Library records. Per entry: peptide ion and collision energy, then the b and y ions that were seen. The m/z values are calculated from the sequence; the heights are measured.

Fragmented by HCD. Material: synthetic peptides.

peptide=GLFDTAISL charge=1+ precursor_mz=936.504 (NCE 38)
132.102	15 y1
171.113	100 b2
219.134	57 y2
318.181	47 b3
433.208	62 b4
534.256	22 b5
605.293	34 b6

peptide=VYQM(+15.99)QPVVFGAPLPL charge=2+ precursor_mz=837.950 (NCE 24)
132.102	1 y1
229.155	100 y2
342.239	1 y3
391.198	1 b3
439.292	18 y4
510.329	2 y5
538.233	2 b4
567.350	5 y6
666.292	10 b5
714.419	18 y7
763.344	1 b6
813.487	3 y8
862.413	9 b7
961.481	18 b8
1108.550	9 b9
1165.571	3 b10
1236.608	20 b11
1333.661	1 b12
1446.745	12 b13

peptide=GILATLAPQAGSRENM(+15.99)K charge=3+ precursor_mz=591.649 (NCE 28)
147.113	11 y1
171.113	41 b2
284.197	50 b3
355.234	11 b4
408.191	2 y3
456.282	6 b5
518.746	3 y9(2+)
567.272	100 y10(2+)
569.366	2 b6
602.791	72 y11(2+)
659.333	35 y12(2+)
709.856	57 y13(2+)
745.375	55 y14(2+)
780.367	3 y6
801.917	27 y15(2+)
837.388	10 y7
908.425	10 y8
1133.537	21 y10

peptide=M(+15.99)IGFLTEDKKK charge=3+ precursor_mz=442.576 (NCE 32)
147.113	51 y1
202.155	31 y3(2+)
259.668	42 y4(2+)
261.127	37 b2
275.208	60 y2
318.148	23 b3
324.190	6 y5(2+)
374.714	52 y6(2+)
403.303	60 y3
431.256	50 y7(2+)
465.217	20 b4
504.790	16 y8(2+)
518.330	63 y4
533.301	75 y9(2+)
578.301	6 b5
589.843	9 y10(2+)
647.372	58 y5
748.420	100 y6
861.504	37 y7
1008.572	4 y8
1065.594	5 y9

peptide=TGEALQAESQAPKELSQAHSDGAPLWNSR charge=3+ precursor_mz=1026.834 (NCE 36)
159.076	32 b2
175.119	28 y1
262.151	7 y2
288.119	37 b3
359.156	42 b4
376.194	8 y3
562.273	8 y4
600.299	8 b6
772.410	61 y6
900.469	100 y8
996.998	31 y18(2+)
1015.496	28 y9
1102.528	60 y10
1239.587	48 y11
1310.624	24 y12
1525.714	10 y14